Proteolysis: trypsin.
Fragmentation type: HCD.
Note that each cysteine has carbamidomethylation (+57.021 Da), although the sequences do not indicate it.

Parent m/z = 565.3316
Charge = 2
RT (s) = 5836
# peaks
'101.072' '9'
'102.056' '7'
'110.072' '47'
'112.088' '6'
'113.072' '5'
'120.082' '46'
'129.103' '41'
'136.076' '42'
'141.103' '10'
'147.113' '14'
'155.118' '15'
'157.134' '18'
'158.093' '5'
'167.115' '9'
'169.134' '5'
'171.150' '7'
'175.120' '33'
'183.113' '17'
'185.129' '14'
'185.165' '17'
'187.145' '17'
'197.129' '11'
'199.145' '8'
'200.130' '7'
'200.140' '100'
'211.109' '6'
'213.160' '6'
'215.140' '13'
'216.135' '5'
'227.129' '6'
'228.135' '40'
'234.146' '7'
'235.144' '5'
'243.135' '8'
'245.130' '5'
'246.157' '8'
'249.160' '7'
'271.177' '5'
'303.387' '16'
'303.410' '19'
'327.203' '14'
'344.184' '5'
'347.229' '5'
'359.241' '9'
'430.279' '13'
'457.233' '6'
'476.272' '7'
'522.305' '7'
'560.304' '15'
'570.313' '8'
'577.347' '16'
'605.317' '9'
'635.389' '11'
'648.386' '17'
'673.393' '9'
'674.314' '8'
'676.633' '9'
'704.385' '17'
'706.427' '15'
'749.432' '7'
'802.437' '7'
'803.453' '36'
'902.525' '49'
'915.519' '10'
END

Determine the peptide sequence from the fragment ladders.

The precursor, m/z 565.3316 with charge state 2+, has neutral mass 1128.649 Da.

y series | from C-terminus | start H2O + H+ (19.018):
y1 147.113: +128.095 = K
y2 234.146: +87.033 = S
y3 347.229: +113.083 = L/I
y4 476.272: +129.043 = E
y5 605.317: +129.045 = E
y6 704.385: +99.068 = V
y7 803.453: +99.068 = V
y8 902.525: +99.072 = V
Delta mass, final y ion to intact peptide (MH+): 227.13 = a mass that would fit A + R, or L/I + N, or Q + V

b series read N-terminus first; origin at a proton (1.007):
b2 228.135: +227.128 = a mass that would fit A + R, or L/I + N, or Q + V
b3 327.203: +99.068 = V

Combined: {227.128}VVVEELSK. These steps give only the mass of each gap. I and L are not distinguished.

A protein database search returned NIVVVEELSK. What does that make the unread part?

227.128 = NI (calculated 227.127)
The peptide's calculated mass is 1128.639 Da.

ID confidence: almost certain, 99%
Labelled peaks: y(1) (147.113) | y(2) (234.146) | y(3) (347.229) | y(4) (476.272) | y(5) (605.317) | y(6) (704.385) | y(7) (803.453) | y(8) (902.525) | b(2) (228.135) | b(3) (327.203) | y(1)-H2O (129.103) | y(2)-H2O (216.135) | y(6)-NH3^2 (344.184) | b(2)-NH3 (211.109) | a(2) (200.140) | VVEE internal (457.233) | imm E (102.056)